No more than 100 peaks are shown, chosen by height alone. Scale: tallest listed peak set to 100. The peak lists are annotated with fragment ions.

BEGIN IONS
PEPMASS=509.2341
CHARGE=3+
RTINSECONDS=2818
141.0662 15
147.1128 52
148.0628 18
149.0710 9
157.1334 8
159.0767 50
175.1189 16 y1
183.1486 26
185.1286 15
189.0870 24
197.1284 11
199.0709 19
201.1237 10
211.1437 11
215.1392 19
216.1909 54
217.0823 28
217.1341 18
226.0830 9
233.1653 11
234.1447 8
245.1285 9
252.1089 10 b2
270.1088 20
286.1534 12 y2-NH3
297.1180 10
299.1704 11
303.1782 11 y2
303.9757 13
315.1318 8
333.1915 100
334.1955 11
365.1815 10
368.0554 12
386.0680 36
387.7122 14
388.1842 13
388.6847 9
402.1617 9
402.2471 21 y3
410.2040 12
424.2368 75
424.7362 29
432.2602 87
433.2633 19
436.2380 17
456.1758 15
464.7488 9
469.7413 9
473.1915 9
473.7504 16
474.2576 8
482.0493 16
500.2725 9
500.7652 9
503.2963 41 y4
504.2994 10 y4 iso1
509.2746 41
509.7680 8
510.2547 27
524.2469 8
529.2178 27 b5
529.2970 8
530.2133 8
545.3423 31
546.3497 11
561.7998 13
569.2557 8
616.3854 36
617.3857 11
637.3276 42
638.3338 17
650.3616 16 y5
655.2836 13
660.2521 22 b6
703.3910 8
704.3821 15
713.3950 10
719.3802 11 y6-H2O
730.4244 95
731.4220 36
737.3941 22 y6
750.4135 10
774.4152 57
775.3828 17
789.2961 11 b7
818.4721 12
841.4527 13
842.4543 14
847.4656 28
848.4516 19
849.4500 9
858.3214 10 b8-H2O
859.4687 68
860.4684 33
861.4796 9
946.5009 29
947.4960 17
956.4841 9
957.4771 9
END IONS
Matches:
- HNYGGMESFTVQR (high)
Modified residues: none
Molecular formula: C65H96N20O21S
Theoretical neutral mass: 1524.6780 Da
Intensity explained: 12%
Cleavages seen: 9 of 12
Neutral mass: 1524.680 Da
Residues the ladder does not order: H1-N2, Y3-G5
Likely also present: ASENAIVWK, 2+, precursor 509.27. Ions: 147.1128: y1 | 159.0767: b2 | 333.1915: y2 | 402.1617: b4 | 432.2602: y3 | 545.3423: y4 | 616.3854: y5 | 730.4244: y6 | 859.4687: y7 | 946.5009: y8

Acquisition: The specimen is from Bos taurus. Experimental condition: material: testes parenchyma. Peptides were generated by digestion with trypsin. Instrument = Q Exactive; fragmentation = HCD.